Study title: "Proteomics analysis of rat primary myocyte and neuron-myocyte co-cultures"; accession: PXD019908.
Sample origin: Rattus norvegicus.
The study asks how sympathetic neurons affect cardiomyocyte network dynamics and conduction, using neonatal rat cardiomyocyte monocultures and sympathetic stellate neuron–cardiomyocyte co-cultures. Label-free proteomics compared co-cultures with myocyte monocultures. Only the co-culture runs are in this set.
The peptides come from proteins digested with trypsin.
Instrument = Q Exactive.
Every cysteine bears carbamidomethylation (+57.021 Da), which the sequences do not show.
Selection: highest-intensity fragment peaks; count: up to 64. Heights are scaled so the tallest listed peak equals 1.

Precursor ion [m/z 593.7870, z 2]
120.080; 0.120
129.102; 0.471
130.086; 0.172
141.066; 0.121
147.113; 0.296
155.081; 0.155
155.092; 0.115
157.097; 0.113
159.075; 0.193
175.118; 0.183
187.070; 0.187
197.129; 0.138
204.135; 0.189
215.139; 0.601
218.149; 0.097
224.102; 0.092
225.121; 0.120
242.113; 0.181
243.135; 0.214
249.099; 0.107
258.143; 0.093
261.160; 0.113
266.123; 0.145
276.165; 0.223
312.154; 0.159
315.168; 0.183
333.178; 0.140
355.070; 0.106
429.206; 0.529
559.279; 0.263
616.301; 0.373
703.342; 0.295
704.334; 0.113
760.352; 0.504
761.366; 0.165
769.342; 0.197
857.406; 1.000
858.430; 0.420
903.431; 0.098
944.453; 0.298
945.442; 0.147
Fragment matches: 155.081 -> int PG, 159.075 -> int GE-CO, 175.118 -> y1, 187.070 -> int GE, 215.139 -> a2, 224.102 -> int SPG-H2O, 225.121 -> b2-H2O, 242.113 -> int SPG, 243.135 -> b2, 276.165 -> y2, 312.154 -> b3-H2O, 429.206 -> y9++, 559.279 -> y5, 616.301 -> y6, 760.352 -> y8, 857.406 -> y9
Candidates:
* ELSPGSGPGETR (near certain, 99%)
Modified residues: none
Chemical formula: C48H79N15O20
Monoisotopic mass: 1185.5626 Da
Intensity explained: 53%
Backbone bonds with an ion: 7 of 11
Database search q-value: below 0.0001
From protein: Erythrocyte membrane protein band 4.1-like 2 (Epb41l2, A0A0G2K162)
Protein positions: 757-768